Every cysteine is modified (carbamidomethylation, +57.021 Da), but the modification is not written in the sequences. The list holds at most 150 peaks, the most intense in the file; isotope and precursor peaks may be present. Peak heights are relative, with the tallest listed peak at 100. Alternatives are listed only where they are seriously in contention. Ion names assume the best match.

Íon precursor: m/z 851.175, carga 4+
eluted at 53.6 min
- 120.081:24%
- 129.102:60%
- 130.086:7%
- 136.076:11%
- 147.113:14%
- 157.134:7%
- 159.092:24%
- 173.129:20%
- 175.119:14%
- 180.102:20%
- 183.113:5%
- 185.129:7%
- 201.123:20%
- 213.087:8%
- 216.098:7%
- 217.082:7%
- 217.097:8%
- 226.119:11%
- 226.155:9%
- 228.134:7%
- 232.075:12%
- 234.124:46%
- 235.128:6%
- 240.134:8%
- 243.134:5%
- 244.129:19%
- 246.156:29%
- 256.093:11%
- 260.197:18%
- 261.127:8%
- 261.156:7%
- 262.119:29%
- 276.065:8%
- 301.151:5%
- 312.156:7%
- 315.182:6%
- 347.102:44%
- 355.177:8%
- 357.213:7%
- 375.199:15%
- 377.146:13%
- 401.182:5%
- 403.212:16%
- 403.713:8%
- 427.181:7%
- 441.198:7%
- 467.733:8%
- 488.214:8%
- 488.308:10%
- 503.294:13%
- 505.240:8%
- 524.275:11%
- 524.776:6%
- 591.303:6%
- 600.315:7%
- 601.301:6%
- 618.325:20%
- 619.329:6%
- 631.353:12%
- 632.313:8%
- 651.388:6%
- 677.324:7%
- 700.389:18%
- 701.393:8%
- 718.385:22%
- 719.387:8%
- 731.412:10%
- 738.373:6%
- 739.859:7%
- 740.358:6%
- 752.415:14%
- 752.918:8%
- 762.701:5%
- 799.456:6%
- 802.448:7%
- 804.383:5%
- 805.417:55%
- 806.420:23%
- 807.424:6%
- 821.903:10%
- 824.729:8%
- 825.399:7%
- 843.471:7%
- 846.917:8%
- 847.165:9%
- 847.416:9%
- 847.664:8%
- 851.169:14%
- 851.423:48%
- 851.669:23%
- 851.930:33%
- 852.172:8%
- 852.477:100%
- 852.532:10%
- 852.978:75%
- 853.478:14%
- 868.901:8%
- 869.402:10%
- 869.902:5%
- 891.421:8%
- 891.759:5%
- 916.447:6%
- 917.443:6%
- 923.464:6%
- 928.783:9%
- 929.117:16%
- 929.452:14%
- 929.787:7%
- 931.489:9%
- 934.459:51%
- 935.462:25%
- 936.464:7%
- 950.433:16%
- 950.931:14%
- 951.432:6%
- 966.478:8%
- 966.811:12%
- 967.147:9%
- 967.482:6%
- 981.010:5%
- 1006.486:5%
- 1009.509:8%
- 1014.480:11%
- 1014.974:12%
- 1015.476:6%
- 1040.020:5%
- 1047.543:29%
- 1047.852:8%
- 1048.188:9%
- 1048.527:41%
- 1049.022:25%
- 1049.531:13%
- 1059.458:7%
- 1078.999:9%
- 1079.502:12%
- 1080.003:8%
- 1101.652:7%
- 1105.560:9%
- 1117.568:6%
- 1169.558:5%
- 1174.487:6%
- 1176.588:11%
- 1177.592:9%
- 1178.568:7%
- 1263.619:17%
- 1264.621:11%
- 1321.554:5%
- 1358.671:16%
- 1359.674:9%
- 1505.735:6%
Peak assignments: 120.08 [imm F], 136.08 [imm Y], 157.13 [internal LA-CO], 159.09 [imm W], 175.12 [y1], 185.13 [internal LA], 216.10 [internal SQ], 217.08 [internal ES], 234.12 [a2], 235.13 [a2 13C], 240.13 [y6+++], 243.13 [internal EL], 244.13 [internal DK], 246.16 [y2], 262.12 [b2], 301.15 [b5-NH3++], 312.16 [y8+++], 315.18 [internal WK], 357.21 [internal DKI], 375.20 [y3], 377.15 [b3], 403.21 [y7++], 403.71 [y7++ 13C], 467.73 [y8++], 488.21 [b4-NH3], 503.29 [y4], 505.24 [b4], 524.28 [y9++], 524.78 [y9++ 13C], 600.32 [b5-H2O], 601.30 [b5-NH3], 618.33 [b5], 619.33 [b5 13C], 631.35 [y5], 632.31 [y11++], 718.39 [y6], 719.39 [y6 13C], 731.41 [b6], 739.86 [y13++], 740.36 [y13++ 13C], 802.45 [b7], 804.38 [y14++], 805.42 [y7], 806.42 [y7 13C], 807.42 [y7 13C2], 868.90 [y15++], 869.40 [y15++ 13C], 869.90 [y15++ 13C2], 916.45 [y8-H2O], 917.44 [y8-H2O 13C], 931.49 [b8], 934.46 [y8], 935.46 [y8 13C], 936.46 [y8 13C2], 950.43 [y16++], 950.93 [y16++ 13C], 951.43 [y16++ 13C2], 1014.48 [y17++], 1014.97 [y17++ 13C], 1015.48 [y17++ 13C2], 1047.54 [y9], 1117.57 [b9], 1176.59 [y10], 1177.59 [y10 13C], 1263.62 [y11], 1264.62 [y11 13C]
Call: NFDKILAEWKQKYEESQSELESSQKEAR with an M+1 precursor
How sure: more likely than not
Alternative assignments: NFDKILAEWKQ[Deamidated]KYEESQSELESSQKEAR (less likely)

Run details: Material from Homo sapiens was analysed. Conditions of this sample: clinical group: histologically normal; time: fetal; material: heart; extract: basic reversed-phase peptide fractionation; method: basic reversed-phase fractionation, LTQ Orbitrap Elite; fraction: 14. The enzyme used for digestion was trypsin. MS/MS fragmentation: HCD.